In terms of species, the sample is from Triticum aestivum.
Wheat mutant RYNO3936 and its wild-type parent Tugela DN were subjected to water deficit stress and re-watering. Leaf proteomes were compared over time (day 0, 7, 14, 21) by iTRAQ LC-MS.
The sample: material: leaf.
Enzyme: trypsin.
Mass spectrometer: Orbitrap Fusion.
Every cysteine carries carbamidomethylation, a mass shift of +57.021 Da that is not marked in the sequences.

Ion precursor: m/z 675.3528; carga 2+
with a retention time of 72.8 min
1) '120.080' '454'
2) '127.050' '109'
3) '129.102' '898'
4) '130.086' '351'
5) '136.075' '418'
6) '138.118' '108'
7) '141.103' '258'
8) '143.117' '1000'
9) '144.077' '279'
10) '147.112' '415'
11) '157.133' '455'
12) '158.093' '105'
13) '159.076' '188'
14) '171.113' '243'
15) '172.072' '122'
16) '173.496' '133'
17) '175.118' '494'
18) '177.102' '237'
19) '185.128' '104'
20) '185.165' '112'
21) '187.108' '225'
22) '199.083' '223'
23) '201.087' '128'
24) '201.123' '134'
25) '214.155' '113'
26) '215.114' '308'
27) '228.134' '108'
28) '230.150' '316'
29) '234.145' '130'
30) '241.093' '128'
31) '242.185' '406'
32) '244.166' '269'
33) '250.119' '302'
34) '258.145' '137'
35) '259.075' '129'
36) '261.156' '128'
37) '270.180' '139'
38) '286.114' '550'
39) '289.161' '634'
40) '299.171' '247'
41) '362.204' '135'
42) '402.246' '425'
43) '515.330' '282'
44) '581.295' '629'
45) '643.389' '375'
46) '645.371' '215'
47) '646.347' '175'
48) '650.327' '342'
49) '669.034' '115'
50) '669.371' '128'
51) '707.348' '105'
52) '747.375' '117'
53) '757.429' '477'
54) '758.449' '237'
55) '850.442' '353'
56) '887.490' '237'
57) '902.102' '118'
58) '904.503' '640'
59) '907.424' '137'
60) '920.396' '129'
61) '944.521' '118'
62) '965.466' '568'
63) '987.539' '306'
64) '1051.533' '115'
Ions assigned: 175.118 y1, 289.161 y3, 402.246 y4, 515.330 y5, 643.389 y7, 757.429 y8, 904.503 y9, 1051.533 y10, 171.113 b2, 299.171 b3, 158.093 y1-NH3, 215.114 y2-NH3, 987.539 y10-CH4SO, 143.117 a2, 228.134 internal-LGG, 120.080 imm. F
Candidates, best first:
* AVQM[Oxidation]FNGALLGGR	0.99
Mods: oxidation on M4
Calculated mass: 1348.6922 Da
Intensity explained: 35%
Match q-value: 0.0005
Neutral mass: 1348.691 Da
Residues whose order the peaks leave open: A1-V2, G7-A8